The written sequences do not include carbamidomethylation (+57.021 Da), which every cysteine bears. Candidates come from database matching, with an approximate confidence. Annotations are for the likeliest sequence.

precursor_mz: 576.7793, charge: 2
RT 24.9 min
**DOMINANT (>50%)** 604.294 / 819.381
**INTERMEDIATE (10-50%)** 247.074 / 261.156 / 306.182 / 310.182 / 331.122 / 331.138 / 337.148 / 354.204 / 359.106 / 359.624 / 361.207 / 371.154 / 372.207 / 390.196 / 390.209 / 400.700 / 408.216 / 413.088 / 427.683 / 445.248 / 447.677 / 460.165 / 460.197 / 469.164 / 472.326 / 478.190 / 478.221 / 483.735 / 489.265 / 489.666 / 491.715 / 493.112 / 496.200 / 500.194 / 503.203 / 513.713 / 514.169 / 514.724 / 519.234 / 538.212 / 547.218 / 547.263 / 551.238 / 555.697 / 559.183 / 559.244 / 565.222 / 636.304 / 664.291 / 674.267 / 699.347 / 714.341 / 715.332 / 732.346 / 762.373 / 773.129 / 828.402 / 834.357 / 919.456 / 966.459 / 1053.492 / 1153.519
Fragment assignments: [(261.16, "y(2) +NK"), (390.20, "y(3) +E"), (489.27, "y(4) +V"), (604.29, "y(5) +D"), (732.35, "y(6) +Q"), (819.38, "y(7) +S"), (966.46, "y(8) +F"), (483.74, "y(8)++"), (1053.49, "y(9) +S"), (664.29, "b(6)"), (714.34, "y(6)-H2O"), (715.33, "y(6)-NH3"), (306.18, "a(3)"), (331.12, "int(SQD)"), (478.19, "int(FSQD)")]
ID: VSFSQDVENK
Posterior probability: 99%
PTMs: none
Calculated monoisotopic mass: 1151.5459 Da
Precursor error: -1.6 ppm
Backbone bonds with an ion: 8 of 9
Observed mass: 1151.544 Da

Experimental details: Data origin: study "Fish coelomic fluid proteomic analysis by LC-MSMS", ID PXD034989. The proteins had been digested by trypsin. Instrument = timsTOF Pro.